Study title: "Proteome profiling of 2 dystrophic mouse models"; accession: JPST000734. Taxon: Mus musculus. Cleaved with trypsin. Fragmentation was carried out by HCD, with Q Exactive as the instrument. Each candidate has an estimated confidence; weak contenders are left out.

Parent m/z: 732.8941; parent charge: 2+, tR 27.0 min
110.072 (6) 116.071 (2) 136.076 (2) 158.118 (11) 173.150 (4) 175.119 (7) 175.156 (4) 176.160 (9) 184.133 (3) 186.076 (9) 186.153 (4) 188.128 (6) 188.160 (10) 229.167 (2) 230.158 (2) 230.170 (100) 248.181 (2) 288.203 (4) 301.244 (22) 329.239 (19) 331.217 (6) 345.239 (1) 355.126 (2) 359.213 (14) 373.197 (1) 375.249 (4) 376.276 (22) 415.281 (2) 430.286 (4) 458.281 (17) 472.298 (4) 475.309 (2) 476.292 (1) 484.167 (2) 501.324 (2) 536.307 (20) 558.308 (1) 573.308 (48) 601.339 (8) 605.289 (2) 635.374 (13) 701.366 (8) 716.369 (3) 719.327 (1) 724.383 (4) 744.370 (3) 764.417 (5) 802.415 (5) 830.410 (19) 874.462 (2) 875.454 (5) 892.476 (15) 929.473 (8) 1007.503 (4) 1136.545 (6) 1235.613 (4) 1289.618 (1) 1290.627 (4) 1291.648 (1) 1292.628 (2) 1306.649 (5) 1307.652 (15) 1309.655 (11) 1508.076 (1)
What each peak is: whole tag 230.170, a1 301.244, b1 329.239, y1 376.276, a2 430.286, b2 458.281, y2 536.307, b3 573.308, y3 635.374, b4 701.366, precursor-NH3²⁺ 724.383, y4 764.417, a5 802.415, b5 830.410, y5-H2O 874.462, y5-NH3 875.454, y5 892.476, b6 929.473, y6 1007.503, y7 1136.545
Hits:
#1 (tmt)-VEDQEVC(cam)K(tmt) (high, 99%)
Chemical formula: C56[13C]8H107N13[15N]2O21S
Monoisotopic mass: 1463.7696 Da
Mass error: +2.8 ppm
Intensity explained: 65%
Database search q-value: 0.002
Protein match: Albumin (Alb, P07724)
Location: 334-341
Peptide ends: one end was not made by the enzyme